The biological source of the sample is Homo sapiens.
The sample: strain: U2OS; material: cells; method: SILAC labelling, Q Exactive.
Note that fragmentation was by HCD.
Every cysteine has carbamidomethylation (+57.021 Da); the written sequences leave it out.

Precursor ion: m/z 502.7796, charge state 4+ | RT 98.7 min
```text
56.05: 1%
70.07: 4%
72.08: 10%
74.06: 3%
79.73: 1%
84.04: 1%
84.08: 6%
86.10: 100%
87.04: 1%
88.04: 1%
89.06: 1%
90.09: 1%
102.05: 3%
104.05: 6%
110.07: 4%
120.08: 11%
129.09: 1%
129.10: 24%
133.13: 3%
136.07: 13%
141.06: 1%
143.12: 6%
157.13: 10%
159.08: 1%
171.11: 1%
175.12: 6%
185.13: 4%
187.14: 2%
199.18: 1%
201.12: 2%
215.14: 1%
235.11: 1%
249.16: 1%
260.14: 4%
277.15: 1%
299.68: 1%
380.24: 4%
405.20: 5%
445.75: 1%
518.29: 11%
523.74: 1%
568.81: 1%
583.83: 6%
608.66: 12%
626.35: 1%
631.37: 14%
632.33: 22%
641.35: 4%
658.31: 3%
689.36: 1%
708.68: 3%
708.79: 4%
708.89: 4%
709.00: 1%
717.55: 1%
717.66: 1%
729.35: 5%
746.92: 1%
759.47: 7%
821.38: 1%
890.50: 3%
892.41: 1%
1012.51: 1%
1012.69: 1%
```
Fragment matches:
ion	m/z
y1 +R	175.12
y3 +TE	405.20
y4 +L	518.29
y5 +I	631.37
y6 +K	759.47
y6^2+	380.24
y7 +M	890.50
y7^2+	445.75
y9^2+ +YL	583.83
y10^2+ +D	641.35
y15^3+	608.66
y16^3+ +A	632.33
b2 +LA	185.13
b6	626.35
b12^2+	689.36
a2	157.13
internal-LT-CO	187.14
internal-LT	215.14
internal-YL-CO	249.16
internal-MK	260.14
internal-YL	277.15
imm. T	74.06
imm. E-H2O	84.04
imm. K-NH3	84.08
imm. L/I	86.10
imm. D	88.04
imm. E	102.05
imm. M	104.05
imm. Y	136.07
Proposed peptide: LAGRDLTDYLMKILTER (99%)
PTMs: none; Molecular formula: C88H150N24O27S; Calculated monoisotopic mass: 2007.0823 Da; Explained intensity: 70%; Residues the ladder does not order: G3-L6, Y9-L10, T15-E16